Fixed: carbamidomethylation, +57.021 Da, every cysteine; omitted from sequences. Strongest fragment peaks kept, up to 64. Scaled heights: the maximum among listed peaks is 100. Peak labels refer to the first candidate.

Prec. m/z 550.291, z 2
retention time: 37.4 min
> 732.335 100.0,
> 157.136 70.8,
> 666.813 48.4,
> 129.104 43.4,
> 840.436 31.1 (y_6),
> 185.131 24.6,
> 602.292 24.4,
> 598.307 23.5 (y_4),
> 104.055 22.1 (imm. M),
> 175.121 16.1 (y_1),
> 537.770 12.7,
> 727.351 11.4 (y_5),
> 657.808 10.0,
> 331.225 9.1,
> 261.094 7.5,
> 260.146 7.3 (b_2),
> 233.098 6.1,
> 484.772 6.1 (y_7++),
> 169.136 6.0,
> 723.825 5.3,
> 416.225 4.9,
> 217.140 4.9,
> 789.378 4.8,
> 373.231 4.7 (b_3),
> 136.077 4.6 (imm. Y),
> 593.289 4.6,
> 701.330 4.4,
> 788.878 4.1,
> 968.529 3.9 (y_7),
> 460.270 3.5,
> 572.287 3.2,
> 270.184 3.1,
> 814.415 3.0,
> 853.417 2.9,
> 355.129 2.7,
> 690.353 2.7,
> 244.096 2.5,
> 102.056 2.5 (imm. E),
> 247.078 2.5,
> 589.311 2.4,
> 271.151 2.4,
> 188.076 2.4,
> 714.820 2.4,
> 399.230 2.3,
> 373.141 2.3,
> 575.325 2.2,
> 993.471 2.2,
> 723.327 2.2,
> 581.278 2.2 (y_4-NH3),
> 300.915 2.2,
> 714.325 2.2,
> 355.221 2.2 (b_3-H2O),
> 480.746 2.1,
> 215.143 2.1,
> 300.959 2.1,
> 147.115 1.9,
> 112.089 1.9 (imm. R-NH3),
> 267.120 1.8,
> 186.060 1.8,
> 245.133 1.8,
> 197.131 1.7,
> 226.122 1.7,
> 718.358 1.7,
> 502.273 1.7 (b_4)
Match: MKLEPYYR
Reliability: 0.99
Molecular formula: C51H78N12O13S | Calculated mass: 1098.5532 Da | Share of listed intensity explained: 23% | Source protein: Acyl-CoA thioesterase (RAK27_10005, A0AAW9JWJ9) | Residues: 1-8 | Taxon: Carnobacterium maltaromaticum | Measured neutral mass: 1098.567 Da

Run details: Sample conditions: material: bacterial cells; medium: meat simulation medium; time: exponential growth phase. The digest was prepared with trypsin. Acquisition: HCD on Q Exactive HF-X.